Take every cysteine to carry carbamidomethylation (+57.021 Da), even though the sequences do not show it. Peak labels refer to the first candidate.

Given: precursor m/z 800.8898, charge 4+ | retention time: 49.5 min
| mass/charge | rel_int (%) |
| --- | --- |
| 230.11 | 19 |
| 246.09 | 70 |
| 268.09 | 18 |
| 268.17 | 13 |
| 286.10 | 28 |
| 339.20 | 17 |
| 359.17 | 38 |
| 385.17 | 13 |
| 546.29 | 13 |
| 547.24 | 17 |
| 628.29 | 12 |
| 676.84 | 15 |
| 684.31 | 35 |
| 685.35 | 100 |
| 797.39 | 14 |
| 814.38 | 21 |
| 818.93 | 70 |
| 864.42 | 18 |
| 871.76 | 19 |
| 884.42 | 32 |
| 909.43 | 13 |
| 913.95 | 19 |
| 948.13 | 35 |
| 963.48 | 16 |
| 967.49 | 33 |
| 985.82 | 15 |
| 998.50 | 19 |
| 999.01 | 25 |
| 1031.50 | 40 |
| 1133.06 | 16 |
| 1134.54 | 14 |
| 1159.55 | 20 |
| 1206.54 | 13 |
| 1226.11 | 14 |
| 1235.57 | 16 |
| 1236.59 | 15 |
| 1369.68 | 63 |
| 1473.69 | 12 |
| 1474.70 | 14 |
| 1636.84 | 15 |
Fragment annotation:
547.24 → y4
684.31 → y5 +H
797.39 → y6 +L
884.42 → y7 +S
1031.50 → y8 +F
1159.55 → y9 +Q
1369.68 → y11 +PL
685.35 → y11 2+
1636.84 → y14 +PGL
818.93 → y14 2+
546.29 → y14 3+
967.49 → y17 2+ +PAE
871.76 → y22 3+
948.13 → y24 3+ +TQ
985.82 → y25 3+ +I
246.09 → b2 +NM
359.17 → b3 +I
676.84 → y11-NH3 2+
230.11 → int(TQ)
268.17 → int(PGL)
339.20 → int(PLQ)
Matches:
* NMITQYWSDKPAEPGLPLQFSLHEQDR, high
Matched intensity: 69%
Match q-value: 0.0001
Measured neutral mass: 3199.530 Da
Stretches of unproven order: N1-M2, T4-Q5, Y6-K10, P11-E13, P14-L16, P17-L18, E24-R27

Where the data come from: The sample originates from Nezara viridula. Sample details: material: salivary glands; sex and stage: mature female; extract: soluble protein extract, trypsin digest. The enzyme used for digestion was trypsin. Acquisition was done on Q Exactive Plus.